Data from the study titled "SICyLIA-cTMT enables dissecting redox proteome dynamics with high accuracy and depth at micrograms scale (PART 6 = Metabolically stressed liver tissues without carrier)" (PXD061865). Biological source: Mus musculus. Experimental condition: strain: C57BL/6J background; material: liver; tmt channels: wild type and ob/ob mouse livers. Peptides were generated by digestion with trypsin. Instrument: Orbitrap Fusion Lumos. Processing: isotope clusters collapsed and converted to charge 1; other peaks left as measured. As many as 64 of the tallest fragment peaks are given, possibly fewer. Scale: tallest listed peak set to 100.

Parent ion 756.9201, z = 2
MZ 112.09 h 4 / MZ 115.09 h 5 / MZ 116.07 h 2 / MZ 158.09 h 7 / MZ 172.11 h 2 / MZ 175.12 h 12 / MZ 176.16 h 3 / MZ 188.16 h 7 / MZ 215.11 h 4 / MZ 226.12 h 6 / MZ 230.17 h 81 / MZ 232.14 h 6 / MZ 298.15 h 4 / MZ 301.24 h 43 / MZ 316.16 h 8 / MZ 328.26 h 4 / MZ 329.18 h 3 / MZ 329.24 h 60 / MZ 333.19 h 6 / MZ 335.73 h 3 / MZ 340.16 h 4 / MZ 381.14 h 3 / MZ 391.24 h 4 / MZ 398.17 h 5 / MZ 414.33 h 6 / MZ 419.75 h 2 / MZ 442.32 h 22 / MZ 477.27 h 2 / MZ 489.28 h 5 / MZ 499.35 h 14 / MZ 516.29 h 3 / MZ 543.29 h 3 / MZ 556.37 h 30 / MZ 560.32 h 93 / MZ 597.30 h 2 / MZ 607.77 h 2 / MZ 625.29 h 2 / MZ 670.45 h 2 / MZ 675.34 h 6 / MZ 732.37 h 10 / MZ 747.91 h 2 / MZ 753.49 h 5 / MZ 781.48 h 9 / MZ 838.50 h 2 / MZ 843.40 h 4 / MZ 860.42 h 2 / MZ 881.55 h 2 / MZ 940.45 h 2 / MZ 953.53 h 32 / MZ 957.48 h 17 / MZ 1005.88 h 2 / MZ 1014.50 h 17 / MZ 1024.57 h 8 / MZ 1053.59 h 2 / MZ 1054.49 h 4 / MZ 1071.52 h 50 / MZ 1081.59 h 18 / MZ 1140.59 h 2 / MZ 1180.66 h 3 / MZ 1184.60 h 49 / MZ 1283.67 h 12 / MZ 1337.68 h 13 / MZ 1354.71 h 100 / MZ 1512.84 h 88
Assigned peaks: 112.09 is Imm-R-NH3, 158.09 is y1-NH3, 175.12 is y1, 215.11 is y2-NH3, 226.12 is int(PQ), 230.17 is intact tag, 232.14 is y2, 301.24 is a1, 316.16 is y3-NH3, 329.18 is int(AGVT), 329.24 is b1, 333.19 is y3, 340.16 is int(GGPQ), 398.17 is int(PQGD), 414.33 is a2, 442.32 is b2, 489.28 is y5, 499.35 is b3, 543.29 is y6-NH3, 556.37 is b4, 560.32 is y6, 675.34 is y7, 732.37 is y8, 747.91 is p-H2O^2, 753.49 is a6, 781.48 is b6, 838.50 is b7, 843.40 is y9-NH3, 860.42 is y9, 940.45 is y10-NH3, 953.53 is b8, 957.48 is y10, 1014.50 is y11, 1024.57 is b9, 1053.59 is a10, 1054.49 is y12-NH3, 1071.52 is y12, 1081.59 is b10, 1180.66 is b11, 1184.60 is y13, 1512.84 is p
Proposed peptide: [+229.1629]-VIGGPQGDAGVTGR 99%
Mods: a TMT 6/10/11-plex tag on the N-terminus
Theoretical neutral mass: 1511.8259 Da
Error: -0.2 ppm
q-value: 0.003
Stretches of unproven order: none